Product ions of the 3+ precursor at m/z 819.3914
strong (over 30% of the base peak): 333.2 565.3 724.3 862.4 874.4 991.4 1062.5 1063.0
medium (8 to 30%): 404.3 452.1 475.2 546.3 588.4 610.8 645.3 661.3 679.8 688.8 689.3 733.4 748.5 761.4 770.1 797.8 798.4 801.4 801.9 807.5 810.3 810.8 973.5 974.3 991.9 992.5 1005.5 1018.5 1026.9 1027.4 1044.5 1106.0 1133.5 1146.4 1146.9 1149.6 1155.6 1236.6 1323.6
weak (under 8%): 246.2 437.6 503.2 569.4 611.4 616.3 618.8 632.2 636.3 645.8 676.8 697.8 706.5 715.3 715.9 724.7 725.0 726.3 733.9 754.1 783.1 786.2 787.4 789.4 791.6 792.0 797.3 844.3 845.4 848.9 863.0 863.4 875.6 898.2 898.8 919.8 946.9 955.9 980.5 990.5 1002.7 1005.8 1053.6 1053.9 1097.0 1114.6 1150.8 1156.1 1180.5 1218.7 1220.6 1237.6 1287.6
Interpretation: HNAELPVLMQSSSAENSDAAASVK
Estimated probability: 99%
Molecular formula: C101H166N30O39S
Theoretical neutral mass: 2455.1649 Da
Mass error: -5.1 ppm
Matched intensity: 63%
Bond coverage: 19 of 23
Precursor neutral mass: 2455.152 Da
Order not shown by the fragments: H1-E4, P6-V7
Peak assignments:
y2 246.2
y3 333.2
y4 404.3
b4 452.1
y5 475.2
b9^2+ 503.2
y6 546.3
b5 565.3
b11^2+ 610.8
y13^2+ 618.8
b6-NH3 or b12-H2O^2+ 645.3
y7 661.3
b13-H2O^2+ 688.8
b13^2+ 697.8
b14-H2O^2+ 724.3
y15^2+ 726.3
b14^2+ or a7 733.4
y8 748.5
b7 761.4
y16^2+ 792.0
b15^2+ 797.8
y9 862.4
b8 874.4
b8 13C 875.6
b18^2+ 955.9
y10-H2O 973.5
y10-H2O 13C 974.3
y10 991.4
b19^2+ 991.9
b9 1005.5
b20^2+ 1026.9
y11-H2O 1044.5
y11 1062.5
b22^2+ 1106.0
b10 1133.5
y12 1149.6
y12 13C 1150.8
b23^2+ 1155.6
b11 1220.6
y13 1236.6
y13 13C 1237.6
y14 1323.6

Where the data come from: Sample origin: Prymnesium parvum. Sample conditions: strain: 12B1; material: lyophilized cell pellet; extract: tryptic peptides (urea/SDS lysate). The proteins were cleaved with trypsin. Spectra were acquired by CID fragmentation; the instrument was Orbitrap Fusion. Expect fragment mass errors of up to 0.5 m/z.